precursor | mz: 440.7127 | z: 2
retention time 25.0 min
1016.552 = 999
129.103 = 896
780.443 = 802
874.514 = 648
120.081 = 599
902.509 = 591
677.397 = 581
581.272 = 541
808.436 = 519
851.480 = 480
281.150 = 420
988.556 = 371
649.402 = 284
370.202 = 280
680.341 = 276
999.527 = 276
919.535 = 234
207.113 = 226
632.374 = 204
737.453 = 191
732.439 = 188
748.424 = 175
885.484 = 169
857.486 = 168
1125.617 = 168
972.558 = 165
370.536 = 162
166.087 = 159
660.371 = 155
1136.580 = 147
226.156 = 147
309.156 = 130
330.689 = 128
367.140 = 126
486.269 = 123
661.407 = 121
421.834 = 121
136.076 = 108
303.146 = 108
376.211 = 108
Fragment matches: y5 = 581.272 | y6 = 680.341
Putative peptide: EAVSRTSM (strong, 90%)
PTMs: none
Precursor mass error: -1.3 ppm
From protein: Protein DOP1B (DOP1B, Q9Y3R5)
Protein positions: 1260-1267
Organism: Homo sapiens
Order not shown by the fragments: E1-A2, S4-M8

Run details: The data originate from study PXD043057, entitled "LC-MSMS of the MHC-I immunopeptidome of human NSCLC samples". The sample is from Homo sapiens. Conditions of this sample: material: lung tumor tissue; clinical group: non-small cell lung carcinoma; extract: MHC class I immunoprecipitation (W6/32), eluted peptides. The peptides went into the measurement without being digested by a protease. Mass spectrometer: orbitrap.